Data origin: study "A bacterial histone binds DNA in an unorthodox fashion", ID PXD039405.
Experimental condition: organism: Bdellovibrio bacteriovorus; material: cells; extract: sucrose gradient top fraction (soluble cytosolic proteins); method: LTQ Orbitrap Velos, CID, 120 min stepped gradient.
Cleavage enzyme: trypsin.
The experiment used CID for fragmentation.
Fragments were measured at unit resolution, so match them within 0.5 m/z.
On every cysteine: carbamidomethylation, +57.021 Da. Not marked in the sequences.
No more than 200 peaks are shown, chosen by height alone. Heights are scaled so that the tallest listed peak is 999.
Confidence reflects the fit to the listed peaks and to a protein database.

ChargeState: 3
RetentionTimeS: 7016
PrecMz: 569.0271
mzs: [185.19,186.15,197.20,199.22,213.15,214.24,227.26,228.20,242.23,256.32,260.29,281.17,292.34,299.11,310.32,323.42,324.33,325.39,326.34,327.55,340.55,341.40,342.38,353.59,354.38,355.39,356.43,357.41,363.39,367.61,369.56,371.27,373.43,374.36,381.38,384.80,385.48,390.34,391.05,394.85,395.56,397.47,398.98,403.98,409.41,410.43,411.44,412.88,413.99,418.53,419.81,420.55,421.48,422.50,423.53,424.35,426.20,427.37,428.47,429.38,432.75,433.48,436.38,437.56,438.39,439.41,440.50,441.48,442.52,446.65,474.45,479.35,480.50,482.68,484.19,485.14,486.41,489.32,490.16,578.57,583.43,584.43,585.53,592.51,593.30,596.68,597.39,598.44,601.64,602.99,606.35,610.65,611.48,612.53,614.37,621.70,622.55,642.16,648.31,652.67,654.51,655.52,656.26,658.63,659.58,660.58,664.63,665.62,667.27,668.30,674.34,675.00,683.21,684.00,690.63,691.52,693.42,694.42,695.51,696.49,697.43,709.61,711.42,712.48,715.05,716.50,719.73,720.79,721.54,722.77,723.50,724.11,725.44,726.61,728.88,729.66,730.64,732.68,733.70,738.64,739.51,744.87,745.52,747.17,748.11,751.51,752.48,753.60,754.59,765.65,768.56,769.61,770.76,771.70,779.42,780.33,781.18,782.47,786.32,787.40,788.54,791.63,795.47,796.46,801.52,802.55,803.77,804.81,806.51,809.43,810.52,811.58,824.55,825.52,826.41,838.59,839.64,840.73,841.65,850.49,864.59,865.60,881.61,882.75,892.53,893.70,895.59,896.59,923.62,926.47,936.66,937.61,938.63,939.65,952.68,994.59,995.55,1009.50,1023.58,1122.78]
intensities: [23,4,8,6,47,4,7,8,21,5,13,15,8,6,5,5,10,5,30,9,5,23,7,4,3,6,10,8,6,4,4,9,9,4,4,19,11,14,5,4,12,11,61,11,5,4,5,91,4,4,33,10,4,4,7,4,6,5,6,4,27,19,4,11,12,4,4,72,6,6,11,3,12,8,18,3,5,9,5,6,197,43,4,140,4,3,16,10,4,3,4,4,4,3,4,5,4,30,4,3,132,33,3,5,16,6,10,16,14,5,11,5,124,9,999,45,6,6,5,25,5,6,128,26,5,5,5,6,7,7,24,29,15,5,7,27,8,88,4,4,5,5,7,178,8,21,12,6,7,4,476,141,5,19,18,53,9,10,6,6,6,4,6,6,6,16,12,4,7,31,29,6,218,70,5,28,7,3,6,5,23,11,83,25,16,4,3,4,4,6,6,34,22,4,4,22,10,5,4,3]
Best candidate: LKVPSGEIINAPLLLK (confidence 0.99)
Molecular formula: C80H141N19O21 | Calculated mass: 1704.0549 Da | Precursor error: +2.7 ppm | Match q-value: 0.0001 | From protein: Putative N-acetylneuraminic acid synthetase (neuB, Q6MMF1) | Residues: 115-130 | Organism: Bdellovibrio bacteriovorus
Marked peaks:
mz,ion
768.56,y7+
824.55,b8+
583.43,y5+
769.61,y7+ M+1
654.51,y6+
711.42,b7+
683.21,y13++
412.88,b8++
732.68,y14++
881.61,y8+
441.48,y8++
825.52,b8+ M+1
584.43,y5+ M+1
937.61,b9+
655.52,y6+ M+1
712.48,b7+ M+1
882.75,y8+ M+1
341.40,b3+
864.59,y8-NH3+
994.59,y9+
938.63,b9+ M+1
751.51,y7-NH3+
752.48,y7-NH3+ M+1
865.60,y8-NH3+ M+1
995.55,y9+ M+1